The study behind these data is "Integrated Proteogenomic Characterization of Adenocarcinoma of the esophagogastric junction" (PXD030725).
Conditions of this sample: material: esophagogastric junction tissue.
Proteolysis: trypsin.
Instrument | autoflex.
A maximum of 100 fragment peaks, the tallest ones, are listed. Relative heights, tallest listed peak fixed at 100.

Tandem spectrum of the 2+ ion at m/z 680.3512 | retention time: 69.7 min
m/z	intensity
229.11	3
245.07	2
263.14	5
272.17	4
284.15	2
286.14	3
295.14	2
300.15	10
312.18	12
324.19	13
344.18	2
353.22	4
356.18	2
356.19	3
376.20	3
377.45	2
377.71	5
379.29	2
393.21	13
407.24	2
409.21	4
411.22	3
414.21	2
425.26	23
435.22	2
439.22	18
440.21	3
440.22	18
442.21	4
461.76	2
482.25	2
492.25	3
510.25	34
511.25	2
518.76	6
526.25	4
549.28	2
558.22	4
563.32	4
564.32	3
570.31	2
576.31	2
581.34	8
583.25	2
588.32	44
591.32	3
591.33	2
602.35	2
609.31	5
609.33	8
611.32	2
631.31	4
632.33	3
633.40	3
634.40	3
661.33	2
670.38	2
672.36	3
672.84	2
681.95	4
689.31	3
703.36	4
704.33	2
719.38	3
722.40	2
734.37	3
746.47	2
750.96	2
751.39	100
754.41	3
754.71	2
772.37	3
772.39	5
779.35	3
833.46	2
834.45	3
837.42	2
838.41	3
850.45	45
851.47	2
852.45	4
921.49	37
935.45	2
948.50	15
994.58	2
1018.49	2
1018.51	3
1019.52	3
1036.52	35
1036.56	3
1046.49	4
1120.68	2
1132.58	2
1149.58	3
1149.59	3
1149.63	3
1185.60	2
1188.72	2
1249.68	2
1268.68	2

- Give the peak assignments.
  312.18 [y2 +HR]; 425.26 [y3 +L]; 588.32 [y4 +Y]; 751.39 [y5 +Y]; 376.20 [y5++]; 850.45 [y6 +V]; 921.49 [y7 +A]; 1036.52 [y8 +D]; 518.76 [y8++]; 1149.59 [y9 +L]; 324.19 [b3 +[-17.0265]-QVL]; 439.22 [b4 +D]; 510.25 [b5 +A]; 609.33 [b6 +V]; 772.39 [b7 +Y]; 935.45 [b8 +Y]; 1185.60 [b10 +LH]; 570.31 [y4-H2O]; 734.37 [y5-NH3]; 1018.51 [y8-H2O]; 1132.58 [y9-NH3]; 492.25 [b5-H2O]; 591.32 [b6-H2O]; 411.22 [a4]; 263.14 [internal VY]; 286.14 [internal DAV]; 414.21 [internal YLH]; 1019.52 [y8-H2O 13C]

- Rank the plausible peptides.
  [-17.0265]-QVLDAVYYLHR (very high, 99%)

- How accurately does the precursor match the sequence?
  Error in ppm: -7.7 (calculated m/z 680.3564).

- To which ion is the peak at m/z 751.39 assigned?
  Peak m/z 751.39 -> y5: the last 5 residues (YYLHR), charge 1+.